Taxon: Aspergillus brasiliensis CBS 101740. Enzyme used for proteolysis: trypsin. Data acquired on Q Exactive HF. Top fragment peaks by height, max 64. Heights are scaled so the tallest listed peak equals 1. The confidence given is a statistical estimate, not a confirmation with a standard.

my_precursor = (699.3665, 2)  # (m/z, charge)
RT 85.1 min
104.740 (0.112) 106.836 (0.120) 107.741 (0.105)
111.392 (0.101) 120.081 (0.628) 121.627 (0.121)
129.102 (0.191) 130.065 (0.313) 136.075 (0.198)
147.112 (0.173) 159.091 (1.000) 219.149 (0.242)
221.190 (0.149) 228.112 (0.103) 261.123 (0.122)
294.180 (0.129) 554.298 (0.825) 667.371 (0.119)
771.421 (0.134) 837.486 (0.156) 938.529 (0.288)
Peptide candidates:
1. WSWTGLLPYFK (confidence 99%)
Mods: none; Calculated mass: 1396.7180 Da; Matched intensity: 72%; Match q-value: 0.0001; From protein: Glucose-methanol-choline oxidoreductase N-terminal domain-containing protein (ASPBRDRAFT_134278, A0A1L9U9G4); Residues: 120-130; Taxon: Aspergillus brasiliensis; Observed mass: 1396.718 Da; Residues whose order the peaks leave open: W1-W3, G5-L6, P8-Y9
Assigned peaks:
104.740 (0.112)(unknown) 106.836 (0.120)(unknown) 107.741 (0.105)(unknown)
111.392 (0.101)(unknown) 120.081 (0.628)(imm F) 121.627 (0.121)(unknown)
129.102 (0.191)(y1-H2O+) 130.065 (0.313)(unknown) 136.075 (0.198)(imm Y)
147.112 (0.173)(y1+) 159.091 (1.000)(imm W) 219.149 (0.242)(unknown)
221.190 (0.149)(unknown) 228.112 (0.103)(unknown) 261.123 (0.122)(int PY)
294.180 (0.129)(y2+) 554.298 (0.825)(y4+) 667.371 (0.119)(y5+)
771.421 (0.134)(unknown) 837.486 (0.156)(y7+) 938.529 (0.288)(y8+)